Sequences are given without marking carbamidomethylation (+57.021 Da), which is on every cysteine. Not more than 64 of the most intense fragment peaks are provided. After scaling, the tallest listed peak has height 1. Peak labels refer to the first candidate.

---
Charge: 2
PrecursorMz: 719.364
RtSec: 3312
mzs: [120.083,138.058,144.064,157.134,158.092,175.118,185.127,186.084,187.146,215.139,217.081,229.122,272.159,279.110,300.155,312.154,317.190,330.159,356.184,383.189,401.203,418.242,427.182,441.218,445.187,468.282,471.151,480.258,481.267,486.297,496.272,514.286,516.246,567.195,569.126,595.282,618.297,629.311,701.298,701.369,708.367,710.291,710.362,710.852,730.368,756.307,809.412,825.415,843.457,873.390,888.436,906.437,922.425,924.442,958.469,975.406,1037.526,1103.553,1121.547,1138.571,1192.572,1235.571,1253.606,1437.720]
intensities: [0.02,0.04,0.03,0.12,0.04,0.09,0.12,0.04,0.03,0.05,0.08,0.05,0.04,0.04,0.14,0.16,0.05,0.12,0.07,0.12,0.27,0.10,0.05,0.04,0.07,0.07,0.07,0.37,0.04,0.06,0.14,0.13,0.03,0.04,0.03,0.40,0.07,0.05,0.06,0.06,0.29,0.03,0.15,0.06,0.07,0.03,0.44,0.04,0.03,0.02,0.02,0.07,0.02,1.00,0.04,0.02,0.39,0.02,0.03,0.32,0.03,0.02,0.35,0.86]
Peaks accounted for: 157.134 (a2) | 158.092 (y1-NH3) | 175.118 (y1) | 185.127 (b2) | 215.139 (internal-TL) | 217.081 (internal-DT) | 272.159 (a3) | 300.155 (b3) | 317.190 (y3) | 383.189 (b4-H2O) | 401.203 (b4) | 480.258 (y4) | 496.272 (b5-H2O) | 514.286 (b5) | 595.282 (y5) | 618.297 (y11-H2O²⁺) | 629.311 (b6) | 708.367 (y6) | 710.362 (precursor-H2O²⁺) | 710.852 (precursor-NH3²⁺) | 730.368 (b7) | 809.412 (y7) | 843.457 (b8) | 906.437 (y8-H2O) | 924.442 (y8) | 958.469 (b9) | 1037.526 (y9) | 1121.547 (b10) | 1138.571 (y10) | 1192.572 (b11) | 1235.571 (y11-H2O) | 1253.606 (y11) | 1437.720 (precursor)
Sequence: ALDTLDTLDYAAR (0.99)
Modifications: none
Formula: C62H100N16O23
Matched intensity: 81%
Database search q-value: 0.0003

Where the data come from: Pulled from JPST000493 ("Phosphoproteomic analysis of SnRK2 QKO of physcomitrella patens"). Cleavage enzyme: trypsin. The measurements were made on TripleTOF 5600.